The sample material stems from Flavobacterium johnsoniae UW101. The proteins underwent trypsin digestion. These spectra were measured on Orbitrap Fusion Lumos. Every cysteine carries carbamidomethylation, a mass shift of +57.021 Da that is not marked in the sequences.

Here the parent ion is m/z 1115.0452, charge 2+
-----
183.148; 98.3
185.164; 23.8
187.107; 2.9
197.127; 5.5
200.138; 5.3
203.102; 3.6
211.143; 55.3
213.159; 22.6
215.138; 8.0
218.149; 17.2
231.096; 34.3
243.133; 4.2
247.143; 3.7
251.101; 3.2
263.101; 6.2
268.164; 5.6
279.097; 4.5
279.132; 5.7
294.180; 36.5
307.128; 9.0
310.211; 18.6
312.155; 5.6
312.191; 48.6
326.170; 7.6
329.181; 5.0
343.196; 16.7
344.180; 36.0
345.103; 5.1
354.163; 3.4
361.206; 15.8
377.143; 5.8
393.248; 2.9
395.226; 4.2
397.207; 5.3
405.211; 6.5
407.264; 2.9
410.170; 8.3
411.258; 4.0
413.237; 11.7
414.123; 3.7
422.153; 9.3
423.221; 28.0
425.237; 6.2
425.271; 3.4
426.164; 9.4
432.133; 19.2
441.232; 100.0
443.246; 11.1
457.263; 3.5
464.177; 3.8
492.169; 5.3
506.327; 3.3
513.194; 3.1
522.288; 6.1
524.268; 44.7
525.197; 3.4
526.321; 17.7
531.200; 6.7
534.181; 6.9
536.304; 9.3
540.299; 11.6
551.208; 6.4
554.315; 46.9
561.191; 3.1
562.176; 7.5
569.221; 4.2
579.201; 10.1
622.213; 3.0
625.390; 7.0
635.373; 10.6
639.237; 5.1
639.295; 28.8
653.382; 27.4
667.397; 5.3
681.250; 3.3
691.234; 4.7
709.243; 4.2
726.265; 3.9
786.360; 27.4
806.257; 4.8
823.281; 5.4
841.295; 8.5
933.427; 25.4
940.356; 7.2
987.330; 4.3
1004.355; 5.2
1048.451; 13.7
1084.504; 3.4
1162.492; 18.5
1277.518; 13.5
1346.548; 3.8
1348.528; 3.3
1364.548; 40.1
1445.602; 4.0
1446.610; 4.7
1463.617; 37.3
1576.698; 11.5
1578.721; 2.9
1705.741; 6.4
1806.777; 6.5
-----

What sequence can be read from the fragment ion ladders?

Since the precursor at m/z 1115.0452 has charge 2+, its neutral mass is 2228.076 Da.

y series, read from the C-terminus, beginning at water plus a proton (19.018):
y2 218.149: +199.131 = possibly A + K
y3 361.206: +143.057 = E(+14.02)
y4 524.268: +163.062 = Y
y5 639.295: +115.027 = D
y6 786.360: +147.065 = F
y7 933.427: +147.067 = F
y8 1048.451: +115.024 = D
y9 1162.492: +114.041 = N
y10 1277.518: +115.026 = D
y11 1364.548: +87.030 = S
y12 1463.617: +99.069 = V
y13 1576.698: +113.081 = L/I
y14 1705.741: +129.043 = E
y15 1806.777: +101.036 = T
Remaining mass between the last y ion and MH+: 422.31 = unidentified residues

The b series is read from the N-terminus and starts from a proton (1.007):
b2 213.159: +212.152 = possibly L/I + V
b3 310.211: +97.052 = P
b? 653.382: +343.171 = unidentified residues

The complement of y 1806.777 lies 113.10 from b 310.211: L/I

Result: [212.152]PLTELVSDNDFFDYE[Methyl][199.131], incomplete where a mass is shown. L is written for L/I.

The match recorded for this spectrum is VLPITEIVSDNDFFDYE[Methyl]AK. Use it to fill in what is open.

- VL: calculated 212.152, observed 212.152
- AK: calculated 199.132, observed 199.131
Whole peptide: calculated 2228.089 Da, measured 2228.076.

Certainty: good
Peaks accounted for: {"185.164": "a2", "200.138": "y2-H2O", "213.159": "b2", "218.149": "y2", "294.180": "int(PIT-H2O)", "310.211": "b3", "312.191": "int(PIT)", "343.196": "y3-H2O", "344.180": "y3-NH3", "345.103": "int(DND)", "361.206": "y3", "377.143": "int(NDF)", "410.170": "int(DFF)", "422.153": "int(DYE[Methyl])", "425.271": "int(LPIT)", "426.164": "int(FDY)", "432.133": "int(SDND)", "441.232": "int(PITE)", "443.246": "int(TEIV)", "457.263": "int(ITEI)", "492.169": "int(DNDF)", "506.327": "b5-H2O", "524.268": "y4", "525.197": "int(DFFD)", "554.315": "int(PITEI)", "569.221": "int(FDYE[Methyl])", "625.390": "a6", "635.373": "b6-H2O", "639.295": "y5", "653.382": "b6", "786.360": "y6", "933.427": "y7", "1048.451": "y8", "1162.492": "y9", "1277.518": "y10", "1346.548": "y11-H2O", "1364.548": "y11", "1445.602": "y12-H2O", "1446.610": "y12-NH3", "1463.617": "y12", "1576.698": "y13", "1705.741": "y14", "1806.777": "y15"}